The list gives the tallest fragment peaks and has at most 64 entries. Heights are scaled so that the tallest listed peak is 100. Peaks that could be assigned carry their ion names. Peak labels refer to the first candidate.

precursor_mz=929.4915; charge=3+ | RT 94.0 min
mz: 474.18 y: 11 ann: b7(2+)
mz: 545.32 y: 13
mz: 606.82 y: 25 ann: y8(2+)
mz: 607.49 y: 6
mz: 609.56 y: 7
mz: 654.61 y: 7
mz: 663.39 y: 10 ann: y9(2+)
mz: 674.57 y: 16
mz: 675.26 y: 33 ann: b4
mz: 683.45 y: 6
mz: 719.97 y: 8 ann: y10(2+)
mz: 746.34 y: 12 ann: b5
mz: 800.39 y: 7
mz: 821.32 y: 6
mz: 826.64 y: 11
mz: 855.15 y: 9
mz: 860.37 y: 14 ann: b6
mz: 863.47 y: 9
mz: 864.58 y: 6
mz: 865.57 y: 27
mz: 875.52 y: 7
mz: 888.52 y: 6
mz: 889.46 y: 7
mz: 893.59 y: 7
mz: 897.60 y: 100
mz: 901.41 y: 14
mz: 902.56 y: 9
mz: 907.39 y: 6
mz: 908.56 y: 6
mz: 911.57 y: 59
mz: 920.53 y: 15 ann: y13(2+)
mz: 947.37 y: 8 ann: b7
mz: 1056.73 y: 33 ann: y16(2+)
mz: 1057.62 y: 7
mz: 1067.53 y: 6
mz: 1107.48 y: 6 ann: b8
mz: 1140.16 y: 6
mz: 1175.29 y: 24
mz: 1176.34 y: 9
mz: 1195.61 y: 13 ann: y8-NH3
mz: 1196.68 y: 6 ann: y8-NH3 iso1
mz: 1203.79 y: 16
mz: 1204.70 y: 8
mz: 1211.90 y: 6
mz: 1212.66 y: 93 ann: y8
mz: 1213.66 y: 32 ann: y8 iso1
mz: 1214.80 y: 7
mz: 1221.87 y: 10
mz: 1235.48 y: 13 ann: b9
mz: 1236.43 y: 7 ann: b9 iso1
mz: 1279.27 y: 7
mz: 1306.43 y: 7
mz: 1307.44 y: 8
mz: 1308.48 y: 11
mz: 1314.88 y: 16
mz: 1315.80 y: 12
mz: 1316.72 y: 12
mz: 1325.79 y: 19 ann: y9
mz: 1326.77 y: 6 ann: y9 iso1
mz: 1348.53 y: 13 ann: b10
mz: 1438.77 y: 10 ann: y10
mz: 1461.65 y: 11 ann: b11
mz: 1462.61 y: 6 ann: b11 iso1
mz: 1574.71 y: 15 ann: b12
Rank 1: [+229.1629]-NTN[+0.9840]DANSC[+57.0215]QIIIPQNQVNRK[+229.1629] [50%]; alternatively [+229.1629]-N[+0.9840]TNDANSC[+57.0215]QIIIPQNQVNRK[+229.1629] [40%]
Too few site-determining ions to place the modification firmly.
Neutral mass: 2785.453 Da

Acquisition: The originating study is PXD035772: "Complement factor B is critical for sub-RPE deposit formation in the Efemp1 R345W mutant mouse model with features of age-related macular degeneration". Species: Mus musculus. The sample was digested using trypsin. Fragment spectra were generated by CID and measured on Orbitrap Fusion Lumos. Expect fragment mass errors of up to 0.5 m/z.